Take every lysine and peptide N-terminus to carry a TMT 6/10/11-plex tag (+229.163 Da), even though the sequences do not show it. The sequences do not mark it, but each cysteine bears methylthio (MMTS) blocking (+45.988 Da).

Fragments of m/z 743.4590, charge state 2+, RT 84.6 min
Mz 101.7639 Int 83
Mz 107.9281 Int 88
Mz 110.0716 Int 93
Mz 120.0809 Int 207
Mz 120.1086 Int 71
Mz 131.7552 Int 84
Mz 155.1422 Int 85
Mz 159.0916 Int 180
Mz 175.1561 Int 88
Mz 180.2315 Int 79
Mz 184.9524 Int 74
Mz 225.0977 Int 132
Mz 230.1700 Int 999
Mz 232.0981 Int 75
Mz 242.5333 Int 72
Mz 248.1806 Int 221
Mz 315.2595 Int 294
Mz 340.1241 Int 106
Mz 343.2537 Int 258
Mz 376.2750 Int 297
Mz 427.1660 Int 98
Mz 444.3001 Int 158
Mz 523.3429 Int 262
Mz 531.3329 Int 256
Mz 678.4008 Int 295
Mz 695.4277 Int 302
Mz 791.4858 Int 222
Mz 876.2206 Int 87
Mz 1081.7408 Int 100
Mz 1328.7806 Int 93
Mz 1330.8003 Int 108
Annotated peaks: {"y1 +K": 376.2750, "y2 +F": 523.3429, "y4 +TA": 695.4277, "b1 +L": 343.2537, "b2 +T": 444.3001, "b3 +S": 531.3329, "b4 +F": 678.4008, "b5 +I": 791.4858, "a1": 315.2595, "immonium F": 120.0809, "cleaved tag": 230.1700}
Leading candidate: LTSFITAFK
Conf.: 0.99
Theoretical neutral mass: 1484.9008 Da
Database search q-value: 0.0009
Protein match: Cullin-2 (CUL2, G1T810)
Residues: 415-423
Species: Oryctolagus cuniculus
Measured neutral mass: 1484.903 Da
Residues whose order the peaks leave open: T6-A7

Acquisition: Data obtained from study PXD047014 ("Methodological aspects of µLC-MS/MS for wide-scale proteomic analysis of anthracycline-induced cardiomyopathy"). The origin of the sample is Oryctolagus cuniculus. Sample conditions: strain: New Zealand White; material: left ventricular myocardium; tmt channels: daunorubicin-treated and saline control, 3 animals each. Proteins were digested with trypsin. These are HCD spectra acquired on Q Exactive.